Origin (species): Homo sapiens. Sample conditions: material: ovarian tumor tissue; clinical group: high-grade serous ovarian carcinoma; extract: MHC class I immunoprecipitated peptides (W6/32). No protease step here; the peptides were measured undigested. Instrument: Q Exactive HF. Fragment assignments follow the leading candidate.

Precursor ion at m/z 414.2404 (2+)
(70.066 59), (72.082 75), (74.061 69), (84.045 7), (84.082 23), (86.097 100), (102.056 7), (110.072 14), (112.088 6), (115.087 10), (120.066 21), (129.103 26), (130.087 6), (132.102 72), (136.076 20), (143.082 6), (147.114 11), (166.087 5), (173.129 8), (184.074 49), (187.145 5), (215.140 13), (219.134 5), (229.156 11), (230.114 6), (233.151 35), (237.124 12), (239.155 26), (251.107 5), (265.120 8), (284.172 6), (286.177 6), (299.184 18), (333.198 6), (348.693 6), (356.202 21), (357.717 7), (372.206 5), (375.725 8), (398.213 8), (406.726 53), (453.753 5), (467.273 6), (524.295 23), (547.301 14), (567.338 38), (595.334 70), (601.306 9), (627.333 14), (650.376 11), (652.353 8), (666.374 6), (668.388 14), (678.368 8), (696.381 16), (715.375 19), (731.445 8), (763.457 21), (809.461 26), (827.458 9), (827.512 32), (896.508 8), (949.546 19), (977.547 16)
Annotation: y1 +L 132.102, y2 +T 233.151, b2 +AA 143.082, b3 +R 299.184, b5 +PA 467.273, b6 +G 524.295, b7 +A 595.334, b8 +T 696.381, b8++ 348.693, y2-H2O 215.140, y3-H2O 286.177, b8-H2O 678.368, a2 115.087, a7 567.338, a8 668.388, int(GAT) 230.114, Imm-P 70.066, Imm-T 74.061, Imm-L/I 86.097, Imm-R-NH3 112.088
Proposed peptides:
1) AARPAGATL (high)
Formula: C35H62N12O11; Monoisotopic mass: 826.4661 Da; Intensity explained: 46%; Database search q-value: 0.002; Protein match: Receptor tyrosine-protein kinase erbB-2 (ERBB2, P04626); Organism: Homo sapiens; Neutral mass: 826.466 Da; Residues whose order the peaks leave open: P4-A5